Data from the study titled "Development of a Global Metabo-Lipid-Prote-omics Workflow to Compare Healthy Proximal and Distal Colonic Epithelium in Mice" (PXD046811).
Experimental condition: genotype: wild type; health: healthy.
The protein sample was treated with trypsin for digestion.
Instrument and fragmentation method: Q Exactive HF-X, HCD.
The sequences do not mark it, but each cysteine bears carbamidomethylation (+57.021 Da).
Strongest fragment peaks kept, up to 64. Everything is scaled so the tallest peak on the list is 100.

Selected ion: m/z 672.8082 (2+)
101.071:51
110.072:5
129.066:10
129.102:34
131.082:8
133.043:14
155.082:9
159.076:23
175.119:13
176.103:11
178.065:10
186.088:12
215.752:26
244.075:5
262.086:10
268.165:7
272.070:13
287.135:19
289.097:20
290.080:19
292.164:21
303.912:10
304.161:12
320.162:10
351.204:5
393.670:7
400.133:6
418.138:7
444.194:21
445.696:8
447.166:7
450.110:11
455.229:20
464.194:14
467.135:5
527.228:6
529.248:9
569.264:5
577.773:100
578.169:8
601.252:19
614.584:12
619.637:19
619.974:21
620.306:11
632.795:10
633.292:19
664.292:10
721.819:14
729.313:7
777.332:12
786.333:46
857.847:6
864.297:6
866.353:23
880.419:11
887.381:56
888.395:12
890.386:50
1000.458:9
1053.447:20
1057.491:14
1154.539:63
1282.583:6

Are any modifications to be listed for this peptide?
None.

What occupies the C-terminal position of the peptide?
Arginine, R.

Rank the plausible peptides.
1. YKYPEGSSEER (prob. 0.99)

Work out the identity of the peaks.
890.386 (y8) | 292.164 (b2) | 455.229 (b3) | 1053.447 (y9) | 287.135 (y2-17) | 175.119 (y1) | 304.161 (y2) | 664.292 (y6) | 445.696 (y8^2) | 527.228 (y9^2)
Probably mixed in: TGQCECQPGITGQHCER [z=3] - 159.076 (b2) | 447.166 (b4) | 464.194 (y3) | 601.252 (y4) | 729.313 (y5) | 786.333 (y6) | 864.297 (b7) | 887.381 (y7) | 1000.458 (y8) | 1057.491 (y9) | 1154.539 (y10)